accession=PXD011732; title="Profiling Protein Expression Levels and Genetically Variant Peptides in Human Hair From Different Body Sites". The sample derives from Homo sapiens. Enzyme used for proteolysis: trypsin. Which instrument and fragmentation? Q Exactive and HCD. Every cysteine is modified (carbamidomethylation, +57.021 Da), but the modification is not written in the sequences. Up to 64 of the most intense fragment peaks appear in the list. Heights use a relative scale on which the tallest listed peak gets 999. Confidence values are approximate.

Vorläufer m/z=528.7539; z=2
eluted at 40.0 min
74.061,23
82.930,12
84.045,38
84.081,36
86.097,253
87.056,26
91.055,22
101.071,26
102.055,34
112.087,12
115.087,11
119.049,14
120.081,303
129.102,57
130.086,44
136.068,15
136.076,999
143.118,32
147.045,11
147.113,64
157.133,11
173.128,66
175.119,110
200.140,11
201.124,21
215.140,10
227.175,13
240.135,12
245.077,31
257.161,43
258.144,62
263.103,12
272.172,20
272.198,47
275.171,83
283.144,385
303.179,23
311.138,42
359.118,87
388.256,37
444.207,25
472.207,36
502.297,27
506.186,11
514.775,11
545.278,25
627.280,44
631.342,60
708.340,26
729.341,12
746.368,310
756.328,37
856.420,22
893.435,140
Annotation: 84.045 immonium E-H2O, 84.081 immonium K-NH3, 86.097 immonium L/I, 87.056 immonium N, 101.071 immonium Q, 102.055 immonium E, 120.081 immonium F, 129.102 y(1)-H2O, 130.086 y(1)-NH3, 136.076 immonium Y, 147.113 y(1), 245.077 int. DE, 257.161 y(2)-H2O, 258.144 y(2)-NH3, 263.103 int. FD, 275.171 y(2), 283.144 a(2), 311.138 b(2), 359.118 int. DEN, 388.256 y(3), 502.297 y(4), 506.186 int. FDEN, 631.342 y(5), 729.341 y(6)-NH3, 746.368 y(6), 893.435 y(7)
Matches: {"YFDENIQK": "secure"}
Mods: none
Elemental formula: C48H69N11O16
Calculated monoisotopic mass: 1055.4924 Da
Share of listed intensity explained: 82%
Protein's organism: Homo sapiens
Precursor neutral mass: 1055.493 Da
Order taken from the database: none